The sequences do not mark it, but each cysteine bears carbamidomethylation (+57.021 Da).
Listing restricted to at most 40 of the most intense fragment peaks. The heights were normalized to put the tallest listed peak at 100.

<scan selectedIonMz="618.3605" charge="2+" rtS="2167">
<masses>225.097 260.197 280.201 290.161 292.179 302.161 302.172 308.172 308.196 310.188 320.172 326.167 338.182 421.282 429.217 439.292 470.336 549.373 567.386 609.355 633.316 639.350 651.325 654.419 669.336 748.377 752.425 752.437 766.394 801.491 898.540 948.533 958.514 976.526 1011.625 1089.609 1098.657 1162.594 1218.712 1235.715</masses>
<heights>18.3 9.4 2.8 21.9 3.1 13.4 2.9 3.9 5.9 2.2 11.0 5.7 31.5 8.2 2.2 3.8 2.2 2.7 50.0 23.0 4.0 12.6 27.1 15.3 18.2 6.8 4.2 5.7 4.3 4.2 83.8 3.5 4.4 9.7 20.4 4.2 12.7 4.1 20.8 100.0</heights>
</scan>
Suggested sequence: HSIPFSPPIIK (99%)
Calculated mass: 1234.7074 Da
Error: -0.8 ppm
Fragment matches:
b2 225.097
y2 260.197
internal-PPI 308.196
a3 310.188
b3-18 320.172
b6-18^2+ 326.167
b3 338.182
internal-PPII 421.282
y4 470.336
y5 567.386
parent-18^2+ 609.355
internal-PFSPPI 639.350
b6-18 651.325
y6 654.419
b6 669.336
b7-18 748.377
b7 766.394
y7 801.491
y8 898.540
a9 948.533
b9-18 958.514
b9 976.526
y9 1011.625
b10 1089.609
y10 1098.657
parent 1235.715

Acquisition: In terms of species, the sample is from Caulobacter vibrioides NA1000. Recorded for this sample: strain: NA1000; material: whole cells. Protein digestion was performed with trypsin. MS used: timsTOF Pro.